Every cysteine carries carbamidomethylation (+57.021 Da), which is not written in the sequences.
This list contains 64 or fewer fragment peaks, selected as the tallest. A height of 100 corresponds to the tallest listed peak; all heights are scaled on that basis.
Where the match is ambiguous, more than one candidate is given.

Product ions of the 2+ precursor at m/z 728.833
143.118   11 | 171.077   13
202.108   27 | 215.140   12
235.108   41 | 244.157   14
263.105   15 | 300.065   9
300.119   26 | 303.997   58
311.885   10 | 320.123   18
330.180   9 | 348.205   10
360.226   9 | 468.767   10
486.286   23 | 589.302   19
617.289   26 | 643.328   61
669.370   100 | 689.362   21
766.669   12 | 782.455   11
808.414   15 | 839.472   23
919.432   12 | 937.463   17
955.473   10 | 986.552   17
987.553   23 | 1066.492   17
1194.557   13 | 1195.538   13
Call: DFGAEEYLNGDVK
Assignment confidence: 90%
PTMs: none
Monoisotopic mass: 1455.6518 Da
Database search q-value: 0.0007
Protein: L-threonine ammonia-lyase (LOC100331665, A0AC58H3C9)
Location: 212-224
Observed mass: 1455.651 Da
Order not fixed by the main ion series: D1-F2, Y7-K13
Peak identities:
- 808.414: y7
- 937.463: y8
- 1066.492: y9
- 1194.557: y11
- 263.105: b2
- 320.123: b3
- 235.108: a2

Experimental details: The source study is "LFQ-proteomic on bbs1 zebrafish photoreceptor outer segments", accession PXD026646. Species sampled: Danio rerio. Recorded for this sample: material: photoreceptor outer segments (retina); genotype: wild type sibling; time: adult, 5 months; extract: sucrose gradient enriched outer segments. The proteins had been digested by trypsin. The peptide ions were fragmented by HCD; the mass spectrometer was Q Exactive HF.